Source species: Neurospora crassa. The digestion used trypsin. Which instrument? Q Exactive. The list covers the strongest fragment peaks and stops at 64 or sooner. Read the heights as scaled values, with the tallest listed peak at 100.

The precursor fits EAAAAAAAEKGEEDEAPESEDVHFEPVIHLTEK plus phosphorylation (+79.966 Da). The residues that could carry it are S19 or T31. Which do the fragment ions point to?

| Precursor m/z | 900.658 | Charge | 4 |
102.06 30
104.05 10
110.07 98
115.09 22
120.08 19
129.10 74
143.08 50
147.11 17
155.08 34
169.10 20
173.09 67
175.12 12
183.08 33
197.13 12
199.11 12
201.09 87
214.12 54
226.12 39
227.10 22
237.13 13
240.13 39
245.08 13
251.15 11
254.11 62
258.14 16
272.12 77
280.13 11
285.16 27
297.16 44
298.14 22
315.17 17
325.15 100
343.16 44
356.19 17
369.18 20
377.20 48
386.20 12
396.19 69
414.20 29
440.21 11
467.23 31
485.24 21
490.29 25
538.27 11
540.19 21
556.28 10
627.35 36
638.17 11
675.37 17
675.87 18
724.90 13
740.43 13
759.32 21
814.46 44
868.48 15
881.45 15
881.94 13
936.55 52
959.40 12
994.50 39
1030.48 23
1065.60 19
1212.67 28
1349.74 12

The modification lies on S19, hence EAAAAAAAEKGEEDEAPES(+79.97)EDVHFEPVIHLTEK. Judged by y3 at 377.20, y5 at 627.35 and y8 at 936.55, the fit is to S19 and not to T31.

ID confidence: 99%
Fragment annotation:
102.06 a1
110.07 immonium H
115.09 int AA-28
120.08 immonium F
129.10 y1-18
143.08 int AA
147.11 y1
169.10 int AP
173.09 a2
183.08 b2-18
197.13 int PV
199.11 int PE-28
201.09 b2
214.12 int AAA
227.10 int PE
237.13 y4-17^2+
245.08 int ED
251.15 int IH
254.11 b3-18
258.14 y2-18
272.12 b3
315.17 a4
325.15 b4-18
343.16 b4
377.20 y3
386.20 a5
396.19 b5-18
414.20 b5
467.23 b6-18
485.24 b6
490.29 y4
538.27 b7-18
556.28 b7
627.35 y5
638.17 int PES(+79.97)ED
675.37 y11^2+
675.87 y11^2+ isotope
724.90 y12^2+
740.43 y6
881.45 y15-98^2+
936.55 y8
994.50 y17-98^2+
1065.60 y9
1212.67 y10